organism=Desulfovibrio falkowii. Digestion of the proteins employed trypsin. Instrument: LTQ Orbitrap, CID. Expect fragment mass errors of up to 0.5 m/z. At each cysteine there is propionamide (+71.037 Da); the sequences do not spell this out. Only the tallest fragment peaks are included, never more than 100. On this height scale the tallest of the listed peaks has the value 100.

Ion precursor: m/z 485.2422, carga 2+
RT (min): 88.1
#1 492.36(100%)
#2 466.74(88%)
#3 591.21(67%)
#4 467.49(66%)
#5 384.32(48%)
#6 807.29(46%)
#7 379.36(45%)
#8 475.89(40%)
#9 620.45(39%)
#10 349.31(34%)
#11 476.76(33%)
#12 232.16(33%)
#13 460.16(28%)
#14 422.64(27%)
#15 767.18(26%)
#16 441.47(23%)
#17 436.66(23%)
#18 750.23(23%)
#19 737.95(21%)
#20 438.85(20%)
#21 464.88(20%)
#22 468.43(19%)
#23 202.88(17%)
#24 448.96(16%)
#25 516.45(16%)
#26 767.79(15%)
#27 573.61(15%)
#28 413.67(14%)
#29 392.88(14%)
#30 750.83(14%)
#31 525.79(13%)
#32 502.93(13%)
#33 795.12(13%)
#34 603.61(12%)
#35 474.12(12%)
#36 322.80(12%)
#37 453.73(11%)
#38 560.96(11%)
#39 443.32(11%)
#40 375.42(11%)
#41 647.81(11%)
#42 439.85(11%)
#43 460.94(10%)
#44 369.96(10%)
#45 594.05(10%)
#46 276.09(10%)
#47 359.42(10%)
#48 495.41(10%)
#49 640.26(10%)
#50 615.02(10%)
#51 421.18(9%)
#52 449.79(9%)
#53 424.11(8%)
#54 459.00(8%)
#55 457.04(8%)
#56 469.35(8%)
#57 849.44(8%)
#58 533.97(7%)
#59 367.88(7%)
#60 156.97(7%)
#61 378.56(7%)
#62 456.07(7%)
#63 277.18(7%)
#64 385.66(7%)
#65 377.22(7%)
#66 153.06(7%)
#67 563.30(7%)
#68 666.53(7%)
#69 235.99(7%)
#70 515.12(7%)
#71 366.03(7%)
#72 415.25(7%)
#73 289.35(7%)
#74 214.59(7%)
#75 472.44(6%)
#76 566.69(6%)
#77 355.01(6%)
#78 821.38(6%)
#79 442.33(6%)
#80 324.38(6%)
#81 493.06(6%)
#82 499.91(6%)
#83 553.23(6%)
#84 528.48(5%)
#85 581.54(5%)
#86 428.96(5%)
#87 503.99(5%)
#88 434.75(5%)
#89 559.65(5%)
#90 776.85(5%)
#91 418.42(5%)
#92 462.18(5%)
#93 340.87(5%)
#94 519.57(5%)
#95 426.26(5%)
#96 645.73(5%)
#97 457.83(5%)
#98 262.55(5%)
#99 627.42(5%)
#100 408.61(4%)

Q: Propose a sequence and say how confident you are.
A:
1. SDFQIFGR 0.99

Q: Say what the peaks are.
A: 202.88 [b2] | 232.16 [y2] | 379.36 [y3] | 384.32 [y6^2] | 460.16 [b4-H2O] | 475.89 [prec-H2O^2] | 492.36 [y4] | 591.21 [b5] | 620.45 [y5]

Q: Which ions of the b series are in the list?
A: b2 and b5.

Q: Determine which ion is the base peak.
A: m/z 492.36 represents y4, namely the last 4 residues (IFGR), charge 1+.

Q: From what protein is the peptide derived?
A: OmpA family protein (Defa_02150, A0ABQ0E4T6), residues 108 to 115.

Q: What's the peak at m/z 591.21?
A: Ion: b5. m/z: 591.21. Corresponds to the first 5 residues (SDFQI), charge 1+.